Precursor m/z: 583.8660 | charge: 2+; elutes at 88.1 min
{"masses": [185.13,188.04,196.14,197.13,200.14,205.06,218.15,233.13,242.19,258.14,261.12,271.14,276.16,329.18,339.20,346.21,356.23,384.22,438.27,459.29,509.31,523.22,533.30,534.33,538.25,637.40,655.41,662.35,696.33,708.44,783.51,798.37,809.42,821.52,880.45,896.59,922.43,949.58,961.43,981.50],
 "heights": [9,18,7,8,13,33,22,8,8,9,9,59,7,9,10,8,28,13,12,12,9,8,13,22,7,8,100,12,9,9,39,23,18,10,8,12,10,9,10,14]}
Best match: VGNIKPVLQAK [0.99]
Modifications: none
Calculated monoisotopic mass: 1165.7183 Da
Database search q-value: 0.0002
From protein: Glutamate--tRNA ligase (gltX, Q9F724)
Residues: 345-355
Taxon: Chlorobaculum tepidum
Cleavage: one end was not made by the enzyme
Order not shown by the fragments: G2-N3, P6-V7, A10-K11
Interpreted peaks: 218.15 is y2, 346.21 is y3, 459.29 is y4, 655.41 is y6, 783.51 is y7, 896.59 is y8, 534.33 is y10^2+, 271.14 is b3, 384.22 is b4, 708.44 is b7, 821.52 is b8, 949.58 is b9, 200.14 is y2-18, 329.18 is y3-17, 356.23 is a4, 197.13 is int PV, 242.19 is int IK, 438.27 is int PVLQ, 509.31 is int PVLQA

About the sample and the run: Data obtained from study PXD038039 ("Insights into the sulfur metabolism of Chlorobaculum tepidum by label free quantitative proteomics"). Biological source: Chlorobaculum tepidum TLS. Proteins were digested with trypsin. The peptide ions were fragmented by HCD.